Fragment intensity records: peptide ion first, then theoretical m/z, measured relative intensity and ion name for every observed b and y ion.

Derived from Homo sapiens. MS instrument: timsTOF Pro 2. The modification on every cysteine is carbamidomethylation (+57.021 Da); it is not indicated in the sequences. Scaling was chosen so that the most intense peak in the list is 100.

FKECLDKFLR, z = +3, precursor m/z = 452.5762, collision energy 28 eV
mz[435.271] = 42 = y(3); mz[563.366] = 100 = y(4); mz[678.393] = 96 = y(5); mz[791.477] = 87 = y(6); mz[951.508] = 42 = y(7)

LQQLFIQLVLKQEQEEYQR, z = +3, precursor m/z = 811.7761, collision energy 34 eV
mz[242.150] = 93 = b(2); mz[303.178] = 41 = y(2); mz[370.208] = 61 = b(3); mz[426.696] = 52 = y(6)(2+); mz[466.241] = 32 = y(3)
mz[619.294] = 30 = y(9)(2+); mz[630.361] = 66 = b(5); mz[675.836] = 31 = y(10)(2+); mz[724.326] = 47 = y(5); mz[743.445] = 46 = b(6)
mz[781.912] = 49 = y(12)(2+); mz[845.942] = 39 = y(13)(2+); mz[852.385] = 49 = y(6); mz[871.504] = 12 = b(7); mz[902.484] = 64 = y(14)(2+)
mz[976.018] = 45 = y(15)(2+); mz[1032.560] = 95 = y(16)(2+); mz[1083.656] = 26 = b(9); mz[1096.589] = 100 = y(17)(2+); mz[1109.486] = 21 = y(8)
mz[1237.581] = 55 = y(9); mz[1350.665] = 22 = y(10); mz[1562.817] = 24 = y(12)

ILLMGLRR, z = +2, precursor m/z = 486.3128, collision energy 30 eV
mz[227.175] = 43 = b(2); mz[331.220] = 14 = y(2); mz[340.259] = 17 = b(3); mz[501.326] = 73 = y(4); mz[528.321] = 78 = b(5)
mz[632.366] = 64 = y(5); mz[745.450] = 100 = y(6); mz[797.507] = 13 = b(7); mz[858.534] = 52 = y(7)

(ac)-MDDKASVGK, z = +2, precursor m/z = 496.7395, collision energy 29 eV
mz[303.203] = 43 = y(3); mz[390.235] = 12 = y(4); mz[404.112] = 28 = b(3); mz[461.272] = 57 = y(5); mz[532.207] = 25 = b(4)
mz[589.367] = 78 = y(6); mz[603.244] = 100 = b(5); mz[704.394] = 13 = y(7); mz[819.421] = 66 = y(8)

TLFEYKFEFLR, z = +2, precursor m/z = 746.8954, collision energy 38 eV
mz[215.139] = 96 = b(2); mz[288.203] = 37 = y(2); mz[362.207] = 14 = b(3); mz[435.271] = 55 = y(3); mz[491.250] = 32 = b(4)
mz[564.314] = 43 = y(4); mz[654.313] = 11 = b(5); mz[711.382] = 100 = y(5); mz[839.477] = 42 = y(6); mz[929.477] = 83 = b(7)
mz[1002.541] = 27 = y(7); mz[1131.583] = 35 = y(8); mz[1278.652] = 22 = y(9)

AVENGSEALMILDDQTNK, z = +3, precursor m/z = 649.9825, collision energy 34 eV
mz[605.289] = 95 = y(5); mz[720.316] = 100 = y(6); mz[758.332] = 19 = b(8); mz[833.400] = 36 = y(7); mz[871.416] = 51 = b(9)
mz[946.484] = 37 = y(8); mz[1115.540] = 17 = b(11)

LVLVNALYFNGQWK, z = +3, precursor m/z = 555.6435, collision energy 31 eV
mz[333.192] = 81 = y(2); mz[518.272] = 100 = y(4); mz[632.315] = 51 = y(5); mz[779.383] = 35 = y(6); mz[942.447] = 17 = y(7)

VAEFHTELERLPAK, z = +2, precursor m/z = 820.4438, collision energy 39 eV
mz[315.203] = 30 = y(3); mz[584.283] = 49 = b(5); mz[584.388] = 13 = y(5); mz[826.515] = 41 = y(7); mz[955.557] = 43 = y(8)
mz[1056.605] = 100 = y(9); mz[1193.664] = 13 = y(10); mz[1212.601] = 30 = b(10); mz[1325.685] = 29 = b(11); mz[1340.732] = 11 = y(11)

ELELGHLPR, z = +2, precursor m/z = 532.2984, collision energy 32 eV
mz[243.134] = 39 = b(2); mz[272.172] = 100 = y(2); mz[372.177] = 36 = b(3); mz[385.256] = 47 = y(3); mz[485.261] = 23 = b(4)
mz[522.315] = 9 = y(4); mz[579.336] = 95 = y(5); mz[679.341] = 18 = b(6); mz[692.420] = 55 = y(6); mz[821.463] = 40 = y(7)

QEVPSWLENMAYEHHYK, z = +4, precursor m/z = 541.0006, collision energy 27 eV
mz[258.108] = 47 = b(2); mz[310.176] = 21 = y(2); mz[357.172] = 42 = y(5)(2+); mz[357.177] = 44 = b(3); mz[438.704] = 19 = y(6)(2+)
mz[447.235] = 46 = y(3); mz[454.230] = 35 = b(4); mz[474.222] = 18 = y(7)(2+); mz[539.742] = 100 = y(8)(2+); mz[541.262] = 37 = b(5)
mz[584.294] = 56 = y(4); mz[596.764] = 76 = y(9)(2+); mz[661.285] = 74 = y(10)(2+); mz[713.337] = 27 = y(5); mz[717.827] = 11 = y(11)(2+)
mz[727.341] = 20 = b(6); mz[840.425] = 9 = b(7); mz[876.400] = 22 = y(6); mz[947.437] = 46 = y(7); mz[1078.478] = 40 = y(8)
mz[1192.520] = 16 = y(9)

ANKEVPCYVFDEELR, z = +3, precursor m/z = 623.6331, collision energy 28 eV
mz[288.203] = 27 = y(2); mz[320.177] = 60 = b(6)(2+); mz[404.695] = 62 = y(6)(2+); mz[417.246] = 51 = y(3); mz[454.230] = 31 = y(7)(2+)
mz[481.724] = 55 = b(8)(2+); mz[531.258] = 55 = b(9)(2+); mz[542.293] = 38 = b(5); mz[546.288] = 45 = y(4); mz[615.777] = 54 = y(9)(2+)
mz[661.315] = 59 = y(5); mz[664.303] = 26 = y(10)(2+); mz[778.359] = 38 = y(12)(2+); mz[799.377] = 56 = b(7); mz[808.384] = 100 = y(6)
mz[907.452] = 14 = y(7); mz[962.440] = 43 = b(8); mz[1061.508] = 50 = b(9); mz[1230.546] = 18 = y(9); mz[1452.646] = 14 = b(12)

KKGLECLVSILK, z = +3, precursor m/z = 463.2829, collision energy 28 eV
mz[460.313] = 29 = y(4); mz[556.345] = 26 = b(5); mz[559.381] = 100 = y(5); mz[716.376] = 26 = b(6); mz[1015.560] = 68 = b(9)